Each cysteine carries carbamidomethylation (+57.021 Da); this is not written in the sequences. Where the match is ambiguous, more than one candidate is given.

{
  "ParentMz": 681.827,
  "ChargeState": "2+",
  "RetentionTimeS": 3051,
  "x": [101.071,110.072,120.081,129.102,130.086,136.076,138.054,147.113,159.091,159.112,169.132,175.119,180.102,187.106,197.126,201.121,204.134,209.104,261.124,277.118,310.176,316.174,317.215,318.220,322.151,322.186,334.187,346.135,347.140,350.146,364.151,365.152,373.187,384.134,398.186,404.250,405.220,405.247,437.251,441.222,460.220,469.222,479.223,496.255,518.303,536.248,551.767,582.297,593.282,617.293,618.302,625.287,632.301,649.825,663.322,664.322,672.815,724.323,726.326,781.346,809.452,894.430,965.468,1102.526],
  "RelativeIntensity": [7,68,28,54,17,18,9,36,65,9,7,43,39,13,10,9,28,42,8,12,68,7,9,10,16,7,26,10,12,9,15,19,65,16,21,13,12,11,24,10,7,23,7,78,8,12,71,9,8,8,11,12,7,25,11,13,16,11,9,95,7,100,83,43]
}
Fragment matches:
110.072,immonium H
136.076,immonium Y
175.119,y1
197.126,b2-CH4SO
209.104,int. HA
261.124,b2
322.186,int. HAI
334.187,b3-CH4SO
398.186,b3
437.251,y3
469.222,b4
551.767,y10^2
593.282,y11-CH4SO^2
625.287,y11^2
649.825,prec-CH4SO^2
672.815,prec-H2O^2
724.323,y6
781.346,y7
894.430,y8
965.468,y9
1102.526,y10
Hits:
1. LM[+15.9949]HAIGGDDYVR - 99%
Modified residues: oxidation on M2
Elemental formula: C58H91N17O19S
Bonds covered: 8 of 11
Protein's organism: Mus musculus
Order not shown by the fragments: G7-D9, Y10-V11

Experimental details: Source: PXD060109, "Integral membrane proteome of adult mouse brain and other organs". The sample derives from Mus musculus. Sample conditions: genotype: wild type; material: lung; extract: integral membrane fraction (carbonate-extracted); time: adult. The proteins underwent trypsin digestion.